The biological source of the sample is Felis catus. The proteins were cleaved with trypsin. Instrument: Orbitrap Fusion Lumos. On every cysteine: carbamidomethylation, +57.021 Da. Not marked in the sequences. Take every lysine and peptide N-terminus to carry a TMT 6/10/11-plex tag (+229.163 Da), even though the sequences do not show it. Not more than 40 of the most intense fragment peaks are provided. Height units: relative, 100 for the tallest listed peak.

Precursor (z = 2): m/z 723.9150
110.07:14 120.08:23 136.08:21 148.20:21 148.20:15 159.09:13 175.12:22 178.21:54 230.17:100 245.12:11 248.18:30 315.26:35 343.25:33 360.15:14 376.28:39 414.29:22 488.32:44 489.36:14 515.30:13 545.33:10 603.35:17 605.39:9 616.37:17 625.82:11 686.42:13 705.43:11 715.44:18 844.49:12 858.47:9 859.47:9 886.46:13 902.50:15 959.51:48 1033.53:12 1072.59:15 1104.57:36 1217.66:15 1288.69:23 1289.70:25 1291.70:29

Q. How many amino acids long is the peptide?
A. 11 residues.

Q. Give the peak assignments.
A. y1+ (175.12) | cleaved tag (230.17) | y2-NH3+ (245.12) | a1+ (315.26) | b1+ (343.25) | b2+ (414.29) | y4+ (488.32) | b3+ (545.33) | y5+ (603.35) | b4+ (616.37) | b5+ (715.44) | b6+ (844.49) | y8+ (902.50) | b7+ (959.51) | y9+ (1033.53) | b8+ (1072.59) | y10+ (1104.57)

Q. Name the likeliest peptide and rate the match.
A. LAMAVEDIISR
Certainty: 99%

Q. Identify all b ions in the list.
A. b1, b2, b3, b4, b5, b6, b7 and b8.